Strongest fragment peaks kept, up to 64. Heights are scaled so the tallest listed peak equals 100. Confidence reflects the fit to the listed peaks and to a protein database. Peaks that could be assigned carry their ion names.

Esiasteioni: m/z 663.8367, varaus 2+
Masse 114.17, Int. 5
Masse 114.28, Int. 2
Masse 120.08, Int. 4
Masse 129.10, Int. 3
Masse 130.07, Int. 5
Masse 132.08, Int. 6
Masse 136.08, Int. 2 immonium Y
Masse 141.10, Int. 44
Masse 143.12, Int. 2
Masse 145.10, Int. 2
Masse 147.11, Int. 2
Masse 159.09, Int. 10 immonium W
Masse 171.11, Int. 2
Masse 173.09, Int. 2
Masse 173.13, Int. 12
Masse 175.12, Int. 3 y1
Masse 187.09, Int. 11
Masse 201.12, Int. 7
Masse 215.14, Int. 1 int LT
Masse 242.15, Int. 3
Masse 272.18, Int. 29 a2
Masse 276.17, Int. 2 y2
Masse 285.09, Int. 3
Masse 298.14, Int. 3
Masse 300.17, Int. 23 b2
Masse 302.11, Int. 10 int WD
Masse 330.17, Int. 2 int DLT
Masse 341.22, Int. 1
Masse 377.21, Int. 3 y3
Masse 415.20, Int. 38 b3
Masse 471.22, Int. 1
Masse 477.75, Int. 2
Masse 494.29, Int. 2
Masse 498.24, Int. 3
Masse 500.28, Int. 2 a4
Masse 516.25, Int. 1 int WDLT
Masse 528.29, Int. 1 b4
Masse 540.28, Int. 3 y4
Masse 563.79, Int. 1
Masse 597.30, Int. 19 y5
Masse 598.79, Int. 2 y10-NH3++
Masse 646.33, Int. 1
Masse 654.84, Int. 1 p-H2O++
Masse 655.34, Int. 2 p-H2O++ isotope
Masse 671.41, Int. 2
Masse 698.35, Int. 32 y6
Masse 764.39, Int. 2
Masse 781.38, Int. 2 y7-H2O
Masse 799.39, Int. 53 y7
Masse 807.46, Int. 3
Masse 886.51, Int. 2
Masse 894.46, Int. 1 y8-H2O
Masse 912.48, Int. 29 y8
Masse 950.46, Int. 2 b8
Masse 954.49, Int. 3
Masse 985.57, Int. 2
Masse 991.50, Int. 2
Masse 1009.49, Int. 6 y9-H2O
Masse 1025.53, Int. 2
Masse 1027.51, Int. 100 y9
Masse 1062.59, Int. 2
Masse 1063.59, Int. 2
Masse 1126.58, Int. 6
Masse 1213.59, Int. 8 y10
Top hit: LWDLTTGYTTR
Probability correct: 99%
Modified residues: none; Formula: C60H91N15O19; Monoisotopic mass: 1325.6616 Da; Mass error: -2.0 ppm; Intensity explained: 71%; Precursor neutral mass: 1325.659 Da
Probable second peptide in the scan: TVTAM(ox)DVVYALK, 2+, precursor 663.85. Ions: y1 147.11, b2 201.12, y4 494.29, y7 807.46, y8 954.49, y10 1126.58

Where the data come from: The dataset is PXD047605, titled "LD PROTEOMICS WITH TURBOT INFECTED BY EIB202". Species sampled: Scophthalmus maximus. Experimental condition: material: liver lipid droplets; time: 48 hours post-injection; treatment: PBS injection (control). Digestion enzyme: trypsin. Spectra from Q Exactive HF, fragmentation method HCD.